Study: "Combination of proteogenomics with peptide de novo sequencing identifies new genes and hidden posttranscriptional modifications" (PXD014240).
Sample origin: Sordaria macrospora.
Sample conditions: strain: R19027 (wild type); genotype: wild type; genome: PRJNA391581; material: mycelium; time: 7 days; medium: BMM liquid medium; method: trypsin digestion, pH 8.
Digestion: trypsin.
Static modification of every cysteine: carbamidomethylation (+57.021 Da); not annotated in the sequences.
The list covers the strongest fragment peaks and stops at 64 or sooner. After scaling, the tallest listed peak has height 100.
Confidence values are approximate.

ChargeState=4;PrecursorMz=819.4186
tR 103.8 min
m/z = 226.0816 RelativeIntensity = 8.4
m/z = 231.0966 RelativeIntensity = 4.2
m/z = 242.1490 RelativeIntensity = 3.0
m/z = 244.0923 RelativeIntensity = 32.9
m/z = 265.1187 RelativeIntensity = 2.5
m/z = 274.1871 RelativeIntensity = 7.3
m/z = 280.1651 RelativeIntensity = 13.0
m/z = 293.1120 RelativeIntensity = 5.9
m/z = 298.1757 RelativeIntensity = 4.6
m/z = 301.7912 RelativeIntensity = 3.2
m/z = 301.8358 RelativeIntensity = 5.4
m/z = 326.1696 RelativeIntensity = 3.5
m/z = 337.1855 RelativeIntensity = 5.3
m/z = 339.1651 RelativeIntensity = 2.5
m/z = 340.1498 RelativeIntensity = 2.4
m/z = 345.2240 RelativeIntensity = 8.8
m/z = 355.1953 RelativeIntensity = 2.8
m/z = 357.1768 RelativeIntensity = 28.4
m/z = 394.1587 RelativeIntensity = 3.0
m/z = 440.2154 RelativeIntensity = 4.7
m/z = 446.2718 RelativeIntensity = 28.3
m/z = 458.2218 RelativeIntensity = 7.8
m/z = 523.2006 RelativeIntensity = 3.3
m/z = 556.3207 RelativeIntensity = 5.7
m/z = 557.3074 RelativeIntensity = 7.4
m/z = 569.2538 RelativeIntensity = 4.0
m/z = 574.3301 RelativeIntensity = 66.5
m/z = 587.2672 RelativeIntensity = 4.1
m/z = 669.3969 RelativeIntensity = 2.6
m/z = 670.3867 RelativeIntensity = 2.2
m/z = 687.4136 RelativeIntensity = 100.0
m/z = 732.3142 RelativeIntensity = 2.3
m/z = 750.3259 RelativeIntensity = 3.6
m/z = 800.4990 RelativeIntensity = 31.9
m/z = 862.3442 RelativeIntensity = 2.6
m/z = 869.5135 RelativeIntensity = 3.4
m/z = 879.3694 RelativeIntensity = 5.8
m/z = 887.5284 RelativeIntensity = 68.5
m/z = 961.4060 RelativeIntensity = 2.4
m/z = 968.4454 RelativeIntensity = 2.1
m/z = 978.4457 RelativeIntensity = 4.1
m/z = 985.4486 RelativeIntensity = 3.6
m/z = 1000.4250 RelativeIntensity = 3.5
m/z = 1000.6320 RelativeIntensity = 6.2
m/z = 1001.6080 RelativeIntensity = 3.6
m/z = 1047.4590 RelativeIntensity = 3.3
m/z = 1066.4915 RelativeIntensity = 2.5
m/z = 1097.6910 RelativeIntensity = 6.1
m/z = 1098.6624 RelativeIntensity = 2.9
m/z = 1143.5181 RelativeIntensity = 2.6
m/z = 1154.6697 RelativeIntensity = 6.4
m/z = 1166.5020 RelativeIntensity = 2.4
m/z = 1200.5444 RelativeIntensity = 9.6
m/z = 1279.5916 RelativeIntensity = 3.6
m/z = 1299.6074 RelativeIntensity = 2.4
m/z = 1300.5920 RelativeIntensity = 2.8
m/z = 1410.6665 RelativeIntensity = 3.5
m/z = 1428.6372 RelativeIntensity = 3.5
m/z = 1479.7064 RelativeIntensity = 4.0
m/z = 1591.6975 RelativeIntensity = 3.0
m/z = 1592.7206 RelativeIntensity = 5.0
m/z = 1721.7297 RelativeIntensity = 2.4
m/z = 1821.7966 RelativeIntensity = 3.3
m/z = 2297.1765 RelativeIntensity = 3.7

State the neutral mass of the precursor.
3273.645 Da, the result of (m/z minus 1.00728) times 4.

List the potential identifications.
- NELTEYEVSLLEEHEFSAGPLSILQTAVR [99%]

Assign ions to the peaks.
- y2, 274.1871
- y3, 345.2240
- y4, 446.2718
- y5, 574.3301
- y6, 687.4136
- y7, 800.4990
- y8, 887.5284
- b2, 244.0923
- b3, 357.1768
- b4, 458.2218
- b5, 587.2672
- b6, 750.3259
- b7, 879.3694
- b8, 978.4457
- y5-H2O, 556.3207
- y5-NH3, 557.3074
- y6-H2O, 669.3969
- y6-NH3, 670.3867
- y8-H2O, 869.5135
- b2-H2O, 226.0816
- b3-H2O, 339.1651
- b3-NH3, 340.1498
- b4-H2O, 440.2154
- b5-H2O, 569.2538
- b6-H2O, 732.3142
- b7-NH3, 862.3442
- b8-NH3, 961.4060
- b9-H2O, 1047.4590
- internal TE, 231.0966
- internal LQ, 242.1490
- internal EY-CO, 265.1187
- internal PLS-H2O, 280.1651
- internal EY, 293.1120
- internal PLS, 298.1757
- internal GPLS, 355.1953
- internal TEY, 394.1587
- internal TEYE, 523.2006

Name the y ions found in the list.
y2, y3, y4, y5, y6, y7 and y8.